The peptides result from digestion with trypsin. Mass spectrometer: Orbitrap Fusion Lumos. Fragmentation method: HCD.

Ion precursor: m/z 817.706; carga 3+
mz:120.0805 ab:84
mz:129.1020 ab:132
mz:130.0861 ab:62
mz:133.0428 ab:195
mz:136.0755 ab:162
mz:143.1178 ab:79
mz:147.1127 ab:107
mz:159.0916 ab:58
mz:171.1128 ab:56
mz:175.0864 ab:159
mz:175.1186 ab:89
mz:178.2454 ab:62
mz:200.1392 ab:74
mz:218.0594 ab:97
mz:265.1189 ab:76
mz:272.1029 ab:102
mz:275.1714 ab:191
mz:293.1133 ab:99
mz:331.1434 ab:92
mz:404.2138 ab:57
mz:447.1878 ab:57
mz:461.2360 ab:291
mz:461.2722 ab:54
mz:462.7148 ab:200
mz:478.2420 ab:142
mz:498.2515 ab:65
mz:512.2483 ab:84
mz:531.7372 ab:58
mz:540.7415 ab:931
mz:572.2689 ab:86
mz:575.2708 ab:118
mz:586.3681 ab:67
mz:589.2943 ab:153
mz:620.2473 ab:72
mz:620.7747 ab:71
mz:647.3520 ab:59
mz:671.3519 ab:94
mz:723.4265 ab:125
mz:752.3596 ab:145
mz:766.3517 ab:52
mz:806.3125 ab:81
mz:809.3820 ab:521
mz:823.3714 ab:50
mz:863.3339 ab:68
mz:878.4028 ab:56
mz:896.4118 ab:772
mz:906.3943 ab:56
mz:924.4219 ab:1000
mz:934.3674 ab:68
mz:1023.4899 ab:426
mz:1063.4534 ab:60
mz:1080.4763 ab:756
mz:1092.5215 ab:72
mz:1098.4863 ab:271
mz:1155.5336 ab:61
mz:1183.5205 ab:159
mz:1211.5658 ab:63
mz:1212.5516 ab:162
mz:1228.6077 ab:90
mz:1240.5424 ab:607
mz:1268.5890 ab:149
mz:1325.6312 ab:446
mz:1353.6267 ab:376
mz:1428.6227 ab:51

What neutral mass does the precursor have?
That works out to 2450.096 Da: (m/z − 1.00728) × 3.

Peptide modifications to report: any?
Yes, as follows: carbamidomethylation on C10 and oxidation on W13.

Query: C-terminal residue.
Lysine, written K.

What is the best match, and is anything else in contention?
TGYRPSFDVC(+57.02)GLW(+15.99)SGYQGEGAK 0.90

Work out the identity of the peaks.
F immonium 120.0805, y1-H2O 129.1020, y1-NH3 130.0861, C(cam) immonium 133.0428, Y immonium 136.0755, int(GL-CO) 143.1178, y1 147.1127, W immonium 159.0916, int(GL) 171.1128, y2-H2O 200.1392, int(C(+57.02)G) 218.0594, y3 275.1714, int(C(+57.02)GL) 331.1434, y4 404.2138, int(PSFD) 447.1878, y5 461.2360, b8++ 462.7148, b4 478.2420, b9++ 512.2483, y10-H2O++ 540.7415, y6-NH3 572.2689, y6 589.2943, b11++ 620.7747, y7 752.3596, y9-H2O 878.4028, y9 896.4118, b8 924.4219, b9 1023.4899, y10-H2O 1080.4763, y10 1098.4863, a10 1155.5336, b10 1183.5205, y11 1211.5658, a11 1212.5516, b11 1240.5424, y12 1268.5890, a12 1325.6312, b12 1353.6267, y13 1428.6227